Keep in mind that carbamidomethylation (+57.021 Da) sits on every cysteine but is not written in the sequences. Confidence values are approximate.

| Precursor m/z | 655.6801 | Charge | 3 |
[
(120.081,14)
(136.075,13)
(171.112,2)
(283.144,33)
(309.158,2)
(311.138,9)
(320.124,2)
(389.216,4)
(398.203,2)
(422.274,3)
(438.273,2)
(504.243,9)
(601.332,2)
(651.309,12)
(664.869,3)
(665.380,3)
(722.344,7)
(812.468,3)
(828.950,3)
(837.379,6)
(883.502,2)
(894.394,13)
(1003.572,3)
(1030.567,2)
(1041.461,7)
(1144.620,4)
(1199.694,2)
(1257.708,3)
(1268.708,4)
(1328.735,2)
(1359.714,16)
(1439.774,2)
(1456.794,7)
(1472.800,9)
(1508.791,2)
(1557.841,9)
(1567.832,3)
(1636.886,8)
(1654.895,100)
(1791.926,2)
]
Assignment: YFPTQALNFAFKDKFK [0.99]
Modified residues: none
Formula: C97H137N21O23
Share of listed intensity explained: 66%
Order not shown by the fragments: Y1-F2, F11-D13, K14-K16
Marked peaks: y3 = 422.274, y6 = 812.468, y7 = 883.502, y8 = 1030.567, y9 = 1144.620, y10 = 1257.708, y11 = 1328.735, y11++ = 664.869, y12 = 1456.794, y13 = 1557.841, y14 = 1654.895, b2 = 311.138, y12-NH3 = 1439.774, y14-H2O = 1636.886, a2 = 283.144, int PTQA = 398.203, imm F = 120.081, imm Y = 136.075

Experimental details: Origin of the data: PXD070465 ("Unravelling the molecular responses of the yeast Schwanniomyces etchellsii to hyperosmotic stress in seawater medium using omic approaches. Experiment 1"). Recorded for this sample: organism: Schwanniomyces etchellsii; strain: CECT 11406; material: yeast cells. Proteins were cut into peptides with trypsin. Instrument = TripleTOF 6600+.